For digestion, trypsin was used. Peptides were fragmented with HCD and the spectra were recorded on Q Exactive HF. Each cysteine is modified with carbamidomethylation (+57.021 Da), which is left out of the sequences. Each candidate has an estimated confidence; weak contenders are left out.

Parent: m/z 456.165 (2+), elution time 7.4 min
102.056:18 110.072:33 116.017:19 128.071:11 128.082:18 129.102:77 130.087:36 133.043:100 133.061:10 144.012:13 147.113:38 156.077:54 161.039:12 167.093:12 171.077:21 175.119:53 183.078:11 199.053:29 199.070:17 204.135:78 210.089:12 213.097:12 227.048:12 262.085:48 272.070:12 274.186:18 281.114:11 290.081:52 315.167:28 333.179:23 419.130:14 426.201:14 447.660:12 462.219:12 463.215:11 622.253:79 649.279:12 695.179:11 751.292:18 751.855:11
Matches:
- CECEEGK (0.99)
Chemical formula: C33H54N10O16S2 | Measured neutral mass: 910.315 Da | Order not fixed by the main ion series: none
Assignments:
a(1)	133.043
y(5)	622.253
y(2)	204.135
y(1)-H2O	129.102
b(2)	290.081
a(2)	262.085
y(1)	147.113
y(1)-NH3	130.087
y(3)-H2O	315.167
y(3)	333.179
y(6)	751.292
imm(E)	102.056
p-NH3++	447.660
b(2)-H2O	272.070
y(4)	462.219